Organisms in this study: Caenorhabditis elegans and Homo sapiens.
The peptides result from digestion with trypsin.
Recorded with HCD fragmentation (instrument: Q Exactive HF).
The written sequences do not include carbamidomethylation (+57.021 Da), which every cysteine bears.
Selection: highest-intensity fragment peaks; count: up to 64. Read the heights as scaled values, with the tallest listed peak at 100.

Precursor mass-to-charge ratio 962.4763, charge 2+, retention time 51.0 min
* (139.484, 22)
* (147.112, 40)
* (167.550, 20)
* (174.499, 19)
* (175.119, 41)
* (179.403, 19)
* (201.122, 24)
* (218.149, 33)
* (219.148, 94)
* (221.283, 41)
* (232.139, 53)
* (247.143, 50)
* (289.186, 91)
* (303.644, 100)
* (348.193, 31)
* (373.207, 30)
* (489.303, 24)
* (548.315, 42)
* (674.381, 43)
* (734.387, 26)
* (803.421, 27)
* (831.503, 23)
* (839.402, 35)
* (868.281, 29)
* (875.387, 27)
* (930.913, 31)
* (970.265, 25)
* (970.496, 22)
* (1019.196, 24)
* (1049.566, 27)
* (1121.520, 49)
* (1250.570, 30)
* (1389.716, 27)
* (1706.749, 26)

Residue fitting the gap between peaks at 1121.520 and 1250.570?
The distance between the peaks is 129.050, which fits the residue mass of glutamate (E), 129.043.

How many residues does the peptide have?
It has 18 residues.

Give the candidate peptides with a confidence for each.
1. FVTSTSDHFVEGQTVAAK (0.99)

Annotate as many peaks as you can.
  219.15 a2+
  289.19 y3+
  247.14 b2+
  1121.52 b10+
  674.38 y7+
  147.11 y1+
  839.40 y16++
  218.15 y2+
  348.19 b3+
  1250.57 b11+
  803.42 y8+
  1049.57 y10+
  875.39 b8+
  489.30 y5+
  201.12 y2-NH3+

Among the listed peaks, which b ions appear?
b2, b3, b8, b10 and b11.

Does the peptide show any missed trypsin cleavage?
Missed sites: 0.